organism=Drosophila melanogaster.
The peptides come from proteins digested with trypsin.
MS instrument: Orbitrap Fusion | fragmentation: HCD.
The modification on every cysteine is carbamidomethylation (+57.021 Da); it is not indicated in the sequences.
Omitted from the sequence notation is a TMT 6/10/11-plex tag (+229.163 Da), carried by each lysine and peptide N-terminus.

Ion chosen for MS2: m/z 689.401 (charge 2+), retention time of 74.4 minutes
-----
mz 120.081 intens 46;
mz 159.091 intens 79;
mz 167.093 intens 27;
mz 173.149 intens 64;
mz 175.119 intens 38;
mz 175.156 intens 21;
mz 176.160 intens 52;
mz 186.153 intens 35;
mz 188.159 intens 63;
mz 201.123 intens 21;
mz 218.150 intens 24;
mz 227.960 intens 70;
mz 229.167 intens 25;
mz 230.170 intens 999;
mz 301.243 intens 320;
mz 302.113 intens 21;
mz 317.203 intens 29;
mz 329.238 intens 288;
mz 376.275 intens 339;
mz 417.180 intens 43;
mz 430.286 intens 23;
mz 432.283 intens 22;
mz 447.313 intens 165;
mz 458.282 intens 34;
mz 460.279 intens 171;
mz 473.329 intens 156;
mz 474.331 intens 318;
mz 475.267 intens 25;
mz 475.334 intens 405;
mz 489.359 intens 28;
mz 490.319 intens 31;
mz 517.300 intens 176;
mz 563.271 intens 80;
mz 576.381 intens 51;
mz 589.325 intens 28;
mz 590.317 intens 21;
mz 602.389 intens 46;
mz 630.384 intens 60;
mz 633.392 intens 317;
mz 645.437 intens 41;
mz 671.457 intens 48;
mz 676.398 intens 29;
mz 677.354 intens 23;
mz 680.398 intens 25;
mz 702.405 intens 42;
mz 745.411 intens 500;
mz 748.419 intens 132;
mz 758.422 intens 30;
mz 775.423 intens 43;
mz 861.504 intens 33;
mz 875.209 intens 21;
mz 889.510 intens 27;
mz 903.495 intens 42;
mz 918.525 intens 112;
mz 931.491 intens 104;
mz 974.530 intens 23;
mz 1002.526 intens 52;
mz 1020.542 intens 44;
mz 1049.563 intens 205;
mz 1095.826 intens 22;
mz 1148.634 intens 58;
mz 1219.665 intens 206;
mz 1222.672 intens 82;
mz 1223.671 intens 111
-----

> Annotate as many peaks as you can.
376.28 y1; 447.31 y2; 633.39 y3; 748.42 y4; 861.50 y5; 918.53 y6; 1049.56 y7; 329.24 b1; 460.28 b2; 517.30 b3; 630.38 b4; 745.41 b5; 931.49 b6; 1002.53 b7; 430.29 y2-NH3; 301.24 a1; 432.28 a2; 602.39 a4; 903.50 a6; 974.53 a7; 680.40 precursor-H2O^2; 302.11 internal DW; 417.18 internal MGID; 159.09 imm. W; 230.17 cleaved tag

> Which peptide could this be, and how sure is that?
1. VMGIDWAK: 0.99

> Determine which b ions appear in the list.
b1, b2, b3, b4, b5, b6 and b7.

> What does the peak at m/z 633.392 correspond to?
Identity of m/z 633.392: y3 - the last 3 residues (WAK), charge 1+.

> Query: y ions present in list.
y1, y2, y3, y4, y5, y6 and y7.